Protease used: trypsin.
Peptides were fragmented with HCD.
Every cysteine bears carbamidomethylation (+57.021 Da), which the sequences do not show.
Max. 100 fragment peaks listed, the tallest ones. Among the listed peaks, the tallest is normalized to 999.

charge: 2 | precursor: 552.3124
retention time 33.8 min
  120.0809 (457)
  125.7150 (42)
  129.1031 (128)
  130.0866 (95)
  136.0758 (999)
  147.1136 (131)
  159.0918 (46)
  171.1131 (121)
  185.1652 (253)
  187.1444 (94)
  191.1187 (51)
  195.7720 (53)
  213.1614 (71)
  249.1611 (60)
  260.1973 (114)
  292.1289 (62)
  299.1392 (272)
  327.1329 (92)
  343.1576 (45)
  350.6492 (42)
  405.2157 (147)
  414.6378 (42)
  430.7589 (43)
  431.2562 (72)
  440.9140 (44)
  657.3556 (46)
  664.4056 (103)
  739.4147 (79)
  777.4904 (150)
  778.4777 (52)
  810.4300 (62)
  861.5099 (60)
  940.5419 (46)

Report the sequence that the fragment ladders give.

The precursor at m/z 552.3124, charge 2+, has a neutral mass of 1102.610 Da.

The y-ion series, read from the C-terminus, with a start of 19.018 (water plus a proton):
y1 147.1136: +128.0958 = K
y2 260.1973: +113.0837 = L/I
y? 664.4056: +404.2083 = an open gap
y? 777.4904: +113.0848 = L/I
y? 940.5419: +163.0515 = Y
Difference between MH+ and the last y ion: 163.08 = Y

That gives YYL<404.2083>LK; these steps do not settle the rest. Each L may be isoleucine.

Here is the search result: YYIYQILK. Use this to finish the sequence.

Gap 404.2083 -> YQI (404.206)
The whole peptide comes to 1102.606 Da, against 1102.610 measured.

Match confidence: high
Peak identities:
- 147.1136: y1
- 260.1973: y2
- 664.4056: y5
- 777.4904: y6
- 940.5419: y7
- 327.1329: b2
- 129.1031: y1-H2O
- 130.0866: y1-NH3
- 299.1392: a2
- 292.1289: int YQ
- 405.2157: int IYQ
- 136.0758: imm. Y